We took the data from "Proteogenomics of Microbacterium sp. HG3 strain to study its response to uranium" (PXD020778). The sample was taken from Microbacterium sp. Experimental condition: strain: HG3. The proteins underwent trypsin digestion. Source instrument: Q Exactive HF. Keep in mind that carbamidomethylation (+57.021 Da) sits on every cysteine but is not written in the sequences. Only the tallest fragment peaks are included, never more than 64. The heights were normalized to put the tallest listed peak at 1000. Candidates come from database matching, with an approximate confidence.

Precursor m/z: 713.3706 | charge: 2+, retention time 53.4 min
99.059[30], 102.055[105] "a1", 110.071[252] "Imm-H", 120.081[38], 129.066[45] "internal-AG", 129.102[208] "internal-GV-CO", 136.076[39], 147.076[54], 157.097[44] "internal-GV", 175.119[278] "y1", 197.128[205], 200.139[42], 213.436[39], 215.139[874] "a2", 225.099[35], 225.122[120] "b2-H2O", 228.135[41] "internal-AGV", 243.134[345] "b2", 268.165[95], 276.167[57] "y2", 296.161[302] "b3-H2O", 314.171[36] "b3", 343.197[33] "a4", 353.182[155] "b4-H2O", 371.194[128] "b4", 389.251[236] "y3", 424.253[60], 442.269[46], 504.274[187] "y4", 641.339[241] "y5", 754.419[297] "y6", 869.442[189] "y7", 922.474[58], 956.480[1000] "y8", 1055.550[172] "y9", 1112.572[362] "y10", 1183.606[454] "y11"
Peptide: ELAGVSDLHDLTR (confidence 99%)
Mods: none
Elemental formula: C60H100N18O22
Calculated mass: 1424.7260 Da
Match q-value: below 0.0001
Measured neutral mass: 1424.727 Da
Residues the ladder does not order: E1-L2